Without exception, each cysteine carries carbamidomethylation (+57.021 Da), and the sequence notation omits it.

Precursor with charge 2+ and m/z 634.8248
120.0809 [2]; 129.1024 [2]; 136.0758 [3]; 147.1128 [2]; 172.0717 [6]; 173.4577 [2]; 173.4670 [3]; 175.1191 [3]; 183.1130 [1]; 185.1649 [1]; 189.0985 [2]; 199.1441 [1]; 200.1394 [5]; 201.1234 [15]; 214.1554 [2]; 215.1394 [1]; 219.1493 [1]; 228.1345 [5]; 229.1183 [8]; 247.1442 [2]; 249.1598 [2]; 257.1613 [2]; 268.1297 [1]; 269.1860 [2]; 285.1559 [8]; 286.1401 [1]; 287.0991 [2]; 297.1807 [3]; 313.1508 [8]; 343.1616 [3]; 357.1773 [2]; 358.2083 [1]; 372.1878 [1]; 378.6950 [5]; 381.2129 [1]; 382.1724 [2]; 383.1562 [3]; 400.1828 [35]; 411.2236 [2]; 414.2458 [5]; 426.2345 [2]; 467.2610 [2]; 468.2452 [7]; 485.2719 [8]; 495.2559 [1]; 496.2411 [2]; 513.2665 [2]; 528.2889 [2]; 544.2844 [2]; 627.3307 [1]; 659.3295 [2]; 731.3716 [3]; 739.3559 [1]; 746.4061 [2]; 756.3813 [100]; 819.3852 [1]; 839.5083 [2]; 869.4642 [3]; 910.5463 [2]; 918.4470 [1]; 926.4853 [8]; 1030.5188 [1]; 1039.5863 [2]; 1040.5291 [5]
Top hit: DINGLPMNPAAR (0.99)
Mods: none | Formula: C53H89N17O17S | Monoisotopic mass: 1267.6343 Da | Intensity explained: 74%
Labelled peaks: 756.3813: y(7), 400.1828: b(4), 201.1234: a(2), 285.1559: internal ING, 485.2719: a(5), 926.4853: y(9), 229.1183: b(2), 172.0717: internal NG, 228.1345: internal IN, 414.2458: y(4), 200.1394: internal IN-CO, 1040.5291: y(10), 378.6950: y(7)++, 343.1616: b(3), 383.1562: b(4)-NH3, 869.4642: y(8), 175.1191: y(1), 513.2665: b(5), 659.3295: y(6), 382.1724: b(4)-H2O, 496.2411: b(5)-NH3, 528.2889: y(5), 495.2559: b(5)-H2O, 739.3559: y(7)-NH3, 372.1878: a(4)

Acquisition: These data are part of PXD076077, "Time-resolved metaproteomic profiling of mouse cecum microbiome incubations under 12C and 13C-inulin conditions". The digesting enzyme was trypsin. Measured on Orbitrap Fusion (HCD).